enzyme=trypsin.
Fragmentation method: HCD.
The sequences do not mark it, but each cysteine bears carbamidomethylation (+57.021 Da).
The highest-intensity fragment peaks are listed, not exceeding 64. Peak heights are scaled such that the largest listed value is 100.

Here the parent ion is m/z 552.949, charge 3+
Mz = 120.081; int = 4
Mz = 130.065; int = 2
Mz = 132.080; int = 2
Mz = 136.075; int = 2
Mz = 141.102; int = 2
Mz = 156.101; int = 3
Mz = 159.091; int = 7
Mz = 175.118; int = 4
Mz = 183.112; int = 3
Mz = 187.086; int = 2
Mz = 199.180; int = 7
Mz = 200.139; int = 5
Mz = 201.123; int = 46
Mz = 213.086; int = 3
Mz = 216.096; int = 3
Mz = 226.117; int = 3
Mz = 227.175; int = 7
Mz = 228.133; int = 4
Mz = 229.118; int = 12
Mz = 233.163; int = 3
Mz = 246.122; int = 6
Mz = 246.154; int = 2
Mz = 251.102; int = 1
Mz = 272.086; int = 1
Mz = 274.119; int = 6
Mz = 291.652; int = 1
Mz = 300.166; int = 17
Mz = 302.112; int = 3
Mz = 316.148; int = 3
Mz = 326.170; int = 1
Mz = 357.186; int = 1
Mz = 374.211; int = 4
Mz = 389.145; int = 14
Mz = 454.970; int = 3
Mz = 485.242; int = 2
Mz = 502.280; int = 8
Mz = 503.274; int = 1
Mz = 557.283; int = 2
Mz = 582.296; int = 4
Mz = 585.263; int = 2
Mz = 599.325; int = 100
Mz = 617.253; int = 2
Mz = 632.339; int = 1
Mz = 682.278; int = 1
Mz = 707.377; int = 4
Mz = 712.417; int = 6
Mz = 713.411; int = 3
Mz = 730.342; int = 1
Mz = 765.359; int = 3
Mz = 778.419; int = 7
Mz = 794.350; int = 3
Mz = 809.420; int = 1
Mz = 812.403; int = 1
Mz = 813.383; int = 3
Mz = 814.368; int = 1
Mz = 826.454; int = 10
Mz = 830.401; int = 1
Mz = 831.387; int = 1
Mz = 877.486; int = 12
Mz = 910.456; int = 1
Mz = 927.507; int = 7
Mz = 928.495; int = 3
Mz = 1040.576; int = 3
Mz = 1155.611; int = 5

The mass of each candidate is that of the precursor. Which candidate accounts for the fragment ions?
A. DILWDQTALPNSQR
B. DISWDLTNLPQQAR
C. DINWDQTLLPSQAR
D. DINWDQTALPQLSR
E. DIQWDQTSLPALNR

B
Matched b and y fragment ions: 2 for A, 16 for B, 4 for C, 2 for D and 2 for E.

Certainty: 99%
Identified fragments:
* 175.118 = y1
* 246.154 = y2
* 374.211 = y3
* 502.280 = y4
* 599.325 = y5
* 300.166 = y5++
* 712.417 = y6
* 826.454 = y7
* 927.507 = y8
* 1040.576 = y9
* 1155.611 = y10
* 229.118 = b2
* 316.148 = b3
* 617.253 = b5
* 730.342 = b6
* 831.387 = b7
* 357.186 = y3-NH3
* 485.242 = y4-NH3
* 582.296 = y5-NH3
* 291.652 = y5-NH3++
* 809.420 = y7-NH3
* 813.383 = b7-H2O
* 201.123 = a2
* 200.139 = int. NL-CO
* 216.096 = int. TN
* 226.117 = int. PQ
* 228.133 = int. NL
* 246.122 = int. SW-CO
* 274.119 = int. SW
* 302.112 = int. WD
* 389.145 = int. SWD
* 159.091 = immonium W